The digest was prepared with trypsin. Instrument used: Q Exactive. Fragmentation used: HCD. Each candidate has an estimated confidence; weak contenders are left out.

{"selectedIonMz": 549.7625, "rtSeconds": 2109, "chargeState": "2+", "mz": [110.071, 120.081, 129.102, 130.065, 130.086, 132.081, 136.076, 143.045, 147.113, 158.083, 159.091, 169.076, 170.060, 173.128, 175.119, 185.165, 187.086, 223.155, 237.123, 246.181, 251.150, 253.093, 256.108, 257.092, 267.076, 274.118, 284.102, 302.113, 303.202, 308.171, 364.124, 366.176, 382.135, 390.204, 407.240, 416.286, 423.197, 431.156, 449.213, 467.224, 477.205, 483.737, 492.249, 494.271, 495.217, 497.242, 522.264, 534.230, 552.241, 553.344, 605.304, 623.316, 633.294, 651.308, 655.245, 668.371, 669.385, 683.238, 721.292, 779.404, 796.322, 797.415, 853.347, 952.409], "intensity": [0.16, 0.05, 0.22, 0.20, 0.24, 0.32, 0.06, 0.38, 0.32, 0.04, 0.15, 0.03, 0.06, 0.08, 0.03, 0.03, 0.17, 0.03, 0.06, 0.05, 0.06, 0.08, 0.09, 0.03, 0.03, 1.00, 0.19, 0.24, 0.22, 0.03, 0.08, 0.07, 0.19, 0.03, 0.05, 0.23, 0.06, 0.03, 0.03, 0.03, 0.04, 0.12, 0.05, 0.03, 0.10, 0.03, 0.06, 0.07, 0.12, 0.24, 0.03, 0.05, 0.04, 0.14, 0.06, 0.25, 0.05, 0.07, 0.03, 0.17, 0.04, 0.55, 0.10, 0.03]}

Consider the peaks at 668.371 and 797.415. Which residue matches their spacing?
The separation is 129.044, consistent with glutamate (E) at residue mass 129.043.

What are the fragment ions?
mz,ion
147.113,y1 +K
246.181,y2 +V
303.202,y3 +G
416.286,y4 +L
553.344,y5 +H
668.371,y6 +D
797.415,y7 +E
492.249,y8²⁺ +W
302.113,b2 +DW
431.156,b3 +E
683.238,b5 +DH
796.322,b6 +L
853.347,b7 +G
952.409,b8 +V
129.102,y1-H2O
130.086,y1-NH3
779.404,y7-H2O
390.204,y7-H2O²⁺
483.737,y8-NH3²⁺
284.102,b2-H2O
274.118,a2
655.245,a5
223.155,internal-HL-CO
251.150,internal-HL
253.093,internal-DH
308.171,internal-HLG
364.124,internal-EDH-H2O
366.176,internal-DHL
382.135,internal-EDH
407.240,internal-HLGV
423.197,internal-DHLG
495.217,internal-EDHL
110.071,H immonium
159.091,W immonium

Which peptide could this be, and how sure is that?
DWEDHLGVK
Reliability: 0.99
Not ruled out: none in contention

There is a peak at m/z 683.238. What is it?
The peak at m/z 683.238 is assigned to b5, which represents the first 5 residues (DWEDH), charge 1+.

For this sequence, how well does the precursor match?
Error -3.4 ppm vs. calculated m/z 549.7644.

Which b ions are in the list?
b2, b3, b5, b6, b7 and b8.

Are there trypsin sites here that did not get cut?
No.